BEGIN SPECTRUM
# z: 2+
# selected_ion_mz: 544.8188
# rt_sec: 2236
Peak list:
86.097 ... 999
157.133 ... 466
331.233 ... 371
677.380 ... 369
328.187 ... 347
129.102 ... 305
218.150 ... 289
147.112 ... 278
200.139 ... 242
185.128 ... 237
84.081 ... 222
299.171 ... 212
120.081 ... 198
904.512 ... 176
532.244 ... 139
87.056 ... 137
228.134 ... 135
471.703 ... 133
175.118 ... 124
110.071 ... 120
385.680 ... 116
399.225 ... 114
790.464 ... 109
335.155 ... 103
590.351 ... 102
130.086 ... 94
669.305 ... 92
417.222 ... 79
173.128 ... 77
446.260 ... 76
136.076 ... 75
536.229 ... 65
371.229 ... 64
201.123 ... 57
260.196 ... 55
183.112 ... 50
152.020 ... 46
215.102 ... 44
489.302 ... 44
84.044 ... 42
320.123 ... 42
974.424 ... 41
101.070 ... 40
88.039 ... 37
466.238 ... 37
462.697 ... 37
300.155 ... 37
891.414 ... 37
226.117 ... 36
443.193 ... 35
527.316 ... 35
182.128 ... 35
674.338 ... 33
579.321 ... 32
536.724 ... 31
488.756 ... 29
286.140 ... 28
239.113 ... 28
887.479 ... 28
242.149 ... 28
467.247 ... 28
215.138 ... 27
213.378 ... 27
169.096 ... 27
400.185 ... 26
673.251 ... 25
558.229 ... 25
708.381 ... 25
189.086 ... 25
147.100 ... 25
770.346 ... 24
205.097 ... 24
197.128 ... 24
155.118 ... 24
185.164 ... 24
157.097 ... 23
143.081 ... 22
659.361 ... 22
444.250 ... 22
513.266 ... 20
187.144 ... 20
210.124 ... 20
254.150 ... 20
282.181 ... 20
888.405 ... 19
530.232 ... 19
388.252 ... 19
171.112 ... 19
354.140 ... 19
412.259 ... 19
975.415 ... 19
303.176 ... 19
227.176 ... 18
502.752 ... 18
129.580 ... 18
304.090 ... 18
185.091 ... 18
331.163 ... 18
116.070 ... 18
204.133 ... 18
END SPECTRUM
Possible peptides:
#1 ALNLSTTQLK | confident
PTMs: none
Calculated monoisotopic mass: 1087.6237 Da
Precursor error: -0.6 ppm
Intensity explained: 47%
Backbone bonds with an ion: 8 of 9
Peak labels:
84.04 → immonium Q-NH3
84.08 → immonium K-NH3
86.10 → immonium L/I
87.06 → immonium N
101.07 → immonium Q
129.10 → y(1)-H2O+
130.09 → y(1)-NH3+
147.11 → y(1)+
157.13 → a(2)+
185.13 → b(2)+
260.20 → y(2)+
299.17 → b(3)+
331.16 → int. TTQ
371.23 → y(3)-NH3+
388.25 → y(3)+
412.26 → b(4)+
444.25 → y(8)-NH3++
489.30 → y(4)+
590.35 → y(5)+
677.38 → y(6)+
790.46 → y(7)+
887.48 → y(8)-NH3+
904.51 → y(8)+

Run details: Source species: Maribacter sp. MAR_2009_72. Recorded for this sample: strain: MAR_2009_72 (DSM 29384); material: cells; medium: HaHa_100V with 0.3 g/L casamino acids; treatment: galactose; dose: 2 g/L; time: harvest at OD600 0.25. Protease: trypsin. Spectra were recorded on Q Exactive HF using HCD fragmentation.